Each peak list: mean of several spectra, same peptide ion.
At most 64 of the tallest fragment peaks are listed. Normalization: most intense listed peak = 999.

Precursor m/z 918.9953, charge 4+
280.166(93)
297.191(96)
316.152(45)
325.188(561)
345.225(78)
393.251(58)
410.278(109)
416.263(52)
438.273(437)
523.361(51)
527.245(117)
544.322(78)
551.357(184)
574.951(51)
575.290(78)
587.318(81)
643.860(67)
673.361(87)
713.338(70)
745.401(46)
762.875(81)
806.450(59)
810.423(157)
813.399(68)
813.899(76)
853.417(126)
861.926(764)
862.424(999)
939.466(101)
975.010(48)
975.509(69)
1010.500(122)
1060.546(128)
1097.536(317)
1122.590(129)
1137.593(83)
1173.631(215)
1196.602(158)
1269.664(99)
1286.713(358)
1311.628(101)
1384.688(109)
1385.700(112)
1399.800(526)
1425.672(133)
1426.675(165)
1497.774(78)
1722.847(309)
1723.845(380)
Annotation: 345.225 [y3 +LGR]; 416.263 [y4 +A]; 544.322 [y5 +Q]; 673.361 [y6 +E]; 939.466 [y8 +EH]; 1010.500 [y9 +A]; 1097.536 [y10 +S]; 1196.602 [y11 +V]; 1311.628 [y12 +D]; 1425.672 [y13 +N]; 713.338 [y13^2]; 762.875 [y14^2 +V]; 813.399 [y15^2 +T]; 1722.847 [y16 +P]; 861.926 [y16^2]; 574.951 [y16^3]; 975.010 [y18^2 +LI]; 1137.593 [y21^2 +PN(deam)I]; 316.152 [b3 +DIS]; 1060.546 [b10]; 1173.631 [b11 +L]; 587.318 [b11^2]; 1286.713 [b12 +I]; 643.860 [b12^2]; 1399.800 [b13 +I]; 806.450 [b15^2 +PN(deam)]; 853.417 [y16-17^2]; 527.245 [PTVND internal]; 575.290 [y16^3 M+1]; 813.899 [y15^2 M+1]; 862.424 [y16^2 M+1]; 975.509 [y18^2 M+1]; 1426.675 [y13 M+1]; 1723.845 [y16 M+1]
Rank 1: DISPQAPTHILIIPN(deam)ILIPTVNDVSAEHEQALGR (confident)
Molecular formula: C163H266N44O52; Protein match: Purine nucleoside phosphoramidase (hinT, P0ACE7)

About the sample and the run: Taxon: Escherichia coli. Tandem mass spectra were obtained by HCD.